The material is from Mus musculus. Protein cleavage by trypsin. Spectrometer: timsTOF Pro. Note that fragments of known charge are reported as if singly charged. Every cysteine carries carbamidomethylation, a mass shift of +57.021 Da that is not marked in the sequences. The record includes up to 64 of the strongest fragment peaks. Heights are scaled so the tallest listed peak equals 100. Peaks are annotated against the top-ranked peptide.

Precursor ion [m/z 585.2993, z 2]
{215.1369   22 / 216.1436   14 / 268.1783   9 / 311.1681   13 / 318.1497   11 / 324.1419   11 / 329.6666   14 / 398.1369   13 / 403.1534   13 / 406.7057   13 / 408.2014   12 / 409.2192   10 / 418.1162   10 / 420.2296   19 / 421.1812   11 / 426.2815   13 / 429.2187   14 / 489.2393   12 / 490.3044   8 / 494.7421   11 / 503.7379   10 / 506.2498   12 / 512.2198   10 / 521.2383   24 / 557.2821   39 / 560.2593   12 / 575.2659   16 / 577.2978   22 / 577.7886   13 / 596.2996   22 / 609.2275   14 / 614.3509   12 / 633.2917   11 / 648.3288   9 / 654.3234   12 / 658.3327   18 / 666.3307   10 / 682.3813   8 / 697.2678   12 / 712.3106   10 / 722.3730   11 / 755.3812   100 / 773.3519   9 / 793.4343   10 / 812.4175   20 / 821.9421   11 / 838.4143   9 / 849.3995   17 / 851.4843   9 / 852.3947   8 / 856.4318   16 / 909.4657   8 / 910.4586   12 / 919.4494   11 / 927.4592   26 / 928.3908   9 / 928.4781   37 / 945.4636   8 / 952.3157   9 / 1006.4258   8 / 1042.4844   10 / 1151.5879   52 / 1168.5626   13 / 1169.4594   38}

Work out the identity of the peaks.
755.3812: y6, 557.2821: y4, 927.4592: y8, 215.1369: a2, 420.2296: y3, 658.3327: y5, 856.4318: y7, 329.6666: y5^2+, 910.4586: y8-17, 838.4143: y7-18, 909.4657: y8-18

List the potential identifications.
EIATPTHWSK
Conf.: 0.99

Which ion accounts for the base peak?
The identity of the m/z 755.3812 peak is y6: the last 6 residues (PTHWSK), charge 1+.

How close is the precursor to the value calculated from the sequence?
Calculated m/z 585.3011 implies an error of -3.1 ppm.